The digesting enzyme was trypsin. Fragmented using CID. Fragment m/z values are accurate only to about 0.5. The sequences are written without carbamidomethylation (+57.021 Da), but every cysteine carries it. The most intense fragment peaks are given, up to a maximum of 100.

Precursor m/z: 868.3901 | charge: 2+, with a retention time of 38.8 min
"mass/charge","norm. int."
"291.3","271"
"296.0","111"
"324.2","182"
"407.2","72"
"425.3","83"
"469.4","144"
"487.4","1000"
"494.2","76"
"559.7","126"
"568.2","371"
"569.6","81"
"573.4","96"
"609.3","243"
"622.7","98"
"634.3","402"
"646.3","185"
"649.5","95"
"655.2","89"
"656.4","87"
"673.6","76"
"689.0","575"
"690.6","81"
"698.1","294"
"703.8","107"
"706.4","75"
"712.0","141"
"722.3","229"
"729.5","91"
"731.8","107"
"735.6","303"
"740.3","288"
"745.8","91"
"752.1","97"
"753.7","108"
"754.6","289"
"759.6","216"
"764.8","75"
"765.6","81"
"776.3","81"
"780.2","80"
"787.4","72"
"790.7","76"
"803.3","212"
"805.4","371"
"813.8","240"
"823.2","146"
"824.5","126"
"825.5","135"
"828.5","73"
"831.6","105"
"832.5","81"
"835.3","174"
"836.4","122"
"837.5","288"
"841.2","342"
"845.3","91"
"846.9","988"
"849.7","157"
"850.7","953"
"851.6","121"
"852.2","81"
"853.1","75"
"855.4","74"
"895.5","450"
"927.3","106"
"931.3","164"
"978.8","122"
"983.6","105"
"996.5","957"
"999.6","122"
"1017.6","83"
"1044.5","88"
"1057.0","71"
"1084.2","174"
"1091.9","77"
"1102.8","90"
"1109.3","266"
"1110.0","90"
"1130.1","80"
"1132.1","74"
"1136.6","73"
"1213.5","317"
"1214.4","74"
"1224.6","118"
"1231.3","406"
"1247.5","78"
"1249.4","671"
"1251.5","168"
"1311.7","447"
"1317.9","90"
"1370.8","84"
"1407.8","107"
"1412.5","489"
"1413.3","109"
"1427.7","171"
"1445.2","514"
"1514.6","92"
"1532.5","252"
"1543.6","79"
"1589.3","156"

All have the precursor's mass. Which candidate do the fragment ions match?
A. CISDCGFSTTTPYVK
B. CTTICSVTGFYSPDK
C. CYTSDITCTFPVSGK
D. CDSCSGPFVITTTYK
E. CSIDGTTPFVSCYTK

C, CYTSDITCTFPVSGK. The b and y ion matches total 3 for A, 4 for B, 21 for C, 4 for D and 5 for E.

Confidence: 99%
Annotation: 291.3 [y(3)], 296.0 [a(2)], 324.2 [b(2)], 407.2 [b(3)-H2O], 425.3 [b(3)], 487.4 [y(5)], 494.2 [b(4)-H2O], 609.3 [b(5)-H2O], 634.3 [y(6)], 722.3 [b(6)-H2O], 735.6 [y(7)], 740.3 [b(6)], 823.2 [b(7)-H2O], 841.2 [b(7)], 895.5 [y(8)], 996.5 [y(9)], 1224.6 [y(11)], 1249.4 [b(10)], 1311.7 [y(12)], 1412.5 [y(13)], 1427.7 [b(12)-H2O], 1514.6 [b(13)-H2O], 1532.5 [b(13)]